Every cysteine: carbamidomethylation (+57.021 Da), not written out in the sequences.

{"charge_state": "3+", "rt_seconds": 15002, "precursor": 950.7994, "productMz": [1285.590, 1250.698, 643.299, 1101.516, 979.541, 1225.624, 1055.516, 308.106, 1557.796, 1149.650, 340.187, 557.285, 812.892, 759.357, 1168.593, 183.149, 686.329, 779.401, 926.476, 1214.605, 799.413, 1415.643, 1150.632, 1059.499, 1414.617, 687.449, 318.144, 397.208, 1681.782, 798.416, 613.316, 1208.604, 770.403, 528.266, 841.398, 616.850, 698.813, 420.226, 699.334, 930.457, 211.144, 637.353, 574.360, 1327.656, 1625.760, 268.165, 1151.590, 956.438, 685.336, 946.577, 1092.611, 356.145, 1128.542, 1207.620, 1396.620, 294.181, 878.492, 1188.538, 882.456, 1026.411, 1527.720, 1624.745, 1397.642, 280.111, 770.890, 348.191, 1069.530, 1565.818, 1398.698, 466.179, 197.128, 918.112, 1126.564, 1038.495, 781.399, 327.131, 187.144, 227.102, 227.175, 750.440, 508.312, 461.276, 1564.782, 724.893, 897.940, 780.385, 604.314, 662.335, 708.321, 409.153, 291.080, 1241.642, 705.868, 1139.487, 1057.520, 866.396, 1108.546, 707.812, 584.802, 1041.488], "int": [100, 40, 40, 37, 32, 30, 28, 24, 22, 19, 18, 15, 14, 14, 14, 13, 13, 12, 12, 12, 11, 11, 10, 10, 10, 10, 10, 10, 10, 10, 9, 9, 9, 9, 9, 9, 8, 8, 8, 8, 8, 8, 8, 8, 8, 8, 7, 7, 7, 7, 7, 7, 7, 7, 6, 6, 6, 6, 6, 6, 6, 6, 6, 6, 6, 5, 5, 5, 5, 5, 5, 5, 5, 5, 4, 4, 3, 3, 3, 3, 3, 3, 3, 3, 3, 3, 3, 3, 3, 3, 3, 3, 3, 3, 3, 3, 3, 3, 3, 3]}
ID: VPLNTCLQELGPLEPEEMIEHCLK with an M+1 precursor
Conf.: 0.90
Monoisotopic mass: 2848.3809 Da
Peak annotations: 183.149: PL-CO internal; 197.128: b2; 211.144: PL internal; 227.102: EP internal; 268.165: LGP internal; 340.187: PLE internal; 356.145: EPE internal; 397.208: ELGP internal; 420.226: y3; 557.285: y4; 643.299: y10(2+); 685.336: b6; 686.329: y5; 698.813: y11-H2O(2+); 707.812: y11(2+); 781.399: b7-NH3; 798.416: b7; 799.413: y6; 812.892: y13(2+); 841.398: y14(2+); 897.940: y15(2+); 926.476: b8; 930.457: y7; 1038.495: b9-NH3; 1041.488: y8-H2O; 1055.516: b9; 1059.499: y8; 1168.593: b10; 1188.538: y9; 1207.620: b11-H2O; 1208.604: b11-NH3; 1225.624: b11; 1285.590: y10; 1396.620: y11-H2O; 1527.720: y12; 1681.782: y14

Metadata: The sample was prepared from Homo sapiens. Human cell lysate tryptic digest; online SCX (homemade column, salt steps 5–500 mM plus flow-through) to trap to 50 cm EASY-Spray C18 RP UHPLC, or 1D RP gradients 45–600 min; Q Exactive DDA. Sample details: material: cell lysate tryptic digest; method: 1D RP UHPLC-MS/MS, 360 min gradient. Proteins were cut into peptides with trypsin. Acquired with HCD fragmentation.